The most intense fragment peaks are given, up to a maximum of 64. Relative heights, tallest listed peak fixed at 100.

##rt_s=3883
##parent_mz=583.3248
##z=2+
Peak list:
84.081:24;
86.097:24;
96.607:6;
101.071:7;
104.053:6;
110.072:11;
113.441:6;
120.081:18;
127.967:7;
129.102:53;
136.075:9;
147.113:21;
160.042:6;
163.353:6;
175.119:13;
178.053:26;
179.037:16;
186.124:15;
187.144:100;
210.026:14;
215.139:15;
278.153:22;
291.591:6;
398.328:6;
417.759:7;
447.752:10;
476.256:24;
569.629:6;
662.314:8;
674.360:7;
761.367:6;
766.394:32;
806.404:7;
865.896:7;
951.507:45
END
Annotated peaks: y1+ 147.113 | y2+ 278.153 | y7+ 766.394 | y8++ 447.752 | y9+ 951.507 | y9++ 476.256 | b2+ 215.139 | y1-H2O+ 129.102 | a2+ 187.144 | internal GK 186.124 | imm(K-NH3) 84.081 | imm(L/I) 86.097 | imm(Q) 101.071 | imm(M) 104.053 | imm(F) 120.081
Call: TIGKGFQGVMK 98%
Modified residues: none
Mass error: +2.2 ppm
Matched intensity: 70%
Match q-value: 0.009
Residues whose order the peaks leave open: T1-I2, G5-V9

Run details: Organisms in this study: Homo sapiens and Mus musculus. The enzyme used for digestion was trypsin. Analysis was carried out on Q Exactive.